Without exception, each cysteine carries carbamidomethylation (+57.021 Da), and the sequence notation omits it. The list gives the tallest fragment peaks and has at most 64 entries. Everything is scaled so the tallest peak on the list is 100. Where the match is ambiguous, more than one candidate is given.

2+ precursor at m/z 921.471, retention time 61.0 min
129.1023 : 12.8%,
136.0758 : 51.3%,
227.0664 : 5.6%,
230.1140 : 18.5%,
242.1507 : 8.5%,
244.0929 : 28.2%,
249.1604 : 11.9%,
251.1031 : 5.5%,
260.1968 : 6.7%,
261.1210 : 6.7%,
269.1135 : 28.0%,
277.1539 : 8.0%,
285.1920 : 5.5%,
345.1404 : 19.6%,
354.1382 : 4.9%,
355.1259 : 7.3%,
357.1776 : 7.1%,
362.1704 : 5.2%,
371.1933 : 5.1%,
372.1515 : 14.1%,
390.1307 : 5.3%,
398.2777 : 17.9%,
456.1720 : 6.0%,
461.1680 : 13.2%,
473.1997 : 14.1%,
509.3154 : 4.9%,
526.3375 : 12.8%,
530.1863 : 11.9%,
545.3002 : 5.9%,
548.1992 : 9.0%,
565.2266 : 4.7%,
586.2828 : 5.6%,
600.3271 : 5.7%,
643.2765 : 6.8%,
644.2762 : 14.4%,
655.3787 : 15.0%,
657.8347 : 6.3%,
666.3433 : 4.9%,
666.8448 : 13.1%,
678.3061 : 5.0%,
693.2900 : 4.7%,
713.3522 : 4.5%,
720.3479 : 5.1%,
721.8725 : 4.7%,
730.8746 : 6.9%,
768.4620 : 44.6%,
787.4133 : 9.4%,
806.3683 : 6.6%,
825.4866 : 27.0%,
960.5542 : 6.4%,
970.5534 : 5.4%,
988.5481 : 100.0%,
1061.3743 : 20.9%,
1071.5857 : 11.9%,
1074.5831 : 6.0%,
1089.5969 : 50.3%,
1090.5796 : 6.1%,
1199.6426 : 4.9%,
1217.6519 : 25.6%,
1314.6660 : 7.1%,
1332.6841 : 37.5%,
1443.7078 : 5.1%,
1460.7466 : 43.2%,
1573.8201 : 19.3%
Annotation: 269.1135 [y2 +YS] | 285.1920 [b3 +KGV] | 398.2777 [b4 +L] | 526.3375 [b5 +Q] | 655.3787 [b6 +E] | 768.4620 [b7 +L] | 825.4866 [b8 +G] | 988.5481 [b9 +Y] | 1089.5969 [b10 +T] | 545.3002 [b10(2+)] | 1217.6519 [b11 +Q] | 1332.6841 [b12 +D] | 666.8448 [b12(2+)] | 1460.7466 [b13 +Q] | 730.8746 [b13(2+)] | 1573.8201 [b14 +I] | 787.4133 [b14(2+)] | 251.1031 [y2-H2O] | 509.3154 [b5-NH3] | 1071.5857 [b10-H2O] | 1199.6426 [b11-H2O] | 600.3271 [b11-H2O(2+)] | 1314.6660 [b12-H2O] | 657.8347 [b12-H2O(2+)] | 1443.7078 [b13-NH3] | 721.8725 [b13-H2O(2+)] | 960.5542 [a9] | 230.1140 [internal TQ] | 242.1507 [internal LQ] | 244.0929 [internal QD] | 249.1604 [internal IY-CO] | 277.1539 [internal IY] | 345.1404 [internal TQD] | 357.1776 [internal DQI] | 371.1933 [internal LQE] | 372.1515 [internal QDQ] | 473.1997 [internal TQDQ] | 136.0758 [Y immonium]
Putative peptide: KGVLQELGYTQDQIYS
Chance of being right: 0.99
Runners-up: none found
Mods: none | Intensity explained: 78% | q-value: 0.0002 | Species: Sordaria macrospora | Peptide ends: one end was not made by the enzyme | Order taken from the database: K1-V3, Y15-S16

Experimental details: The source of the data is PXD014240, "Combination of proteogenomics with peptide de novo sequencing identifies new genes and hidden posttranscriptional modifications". The sample derives from Sordaria macrospora. Sample details: strain: R19027 (wild type); genotype: wild type; genome: PRJNA391581; material: mycelium; time: 7 days; medium: BMM liquid medium; method: trypsin digestion, pH 8. Digested with trypsin.